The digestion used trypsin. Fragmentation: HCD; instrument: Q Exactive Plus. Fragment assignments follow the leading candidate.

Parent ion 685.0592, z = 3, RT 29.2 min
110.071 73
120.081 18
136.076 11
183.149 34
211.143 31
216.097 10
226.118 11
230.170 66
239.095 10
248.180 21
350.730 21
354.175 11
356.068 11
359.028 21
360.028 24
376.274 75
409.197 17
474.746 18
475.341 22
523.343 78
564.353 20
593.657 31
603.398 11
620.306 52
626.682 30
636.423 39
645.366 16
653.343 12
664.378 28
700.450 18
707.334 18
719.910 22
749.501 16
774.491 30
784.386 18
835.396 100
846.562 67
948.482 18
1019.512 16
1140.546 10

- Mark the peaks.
  - y1 +K[TMT6plex], 376.274
- y2 +F, 523.343
- y3 +I, 636.423
- y4 +L, 749.501
- y5 +P, 846.562
- b4, 620.306
- b5 +S, 707.334
- b6 +Q, 835.396
- b7 +L, 948.482
- b8 +A, 1019.512
- int PL-CO, 183.149
- int PL, 211.143
- int SQ, 216.097
- Imm-F, 120.081
- whole tag, 230.170

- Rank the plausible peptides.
  [TMT6plex]-SSTDSQLASTPLIFK[TMT6plex] [99%]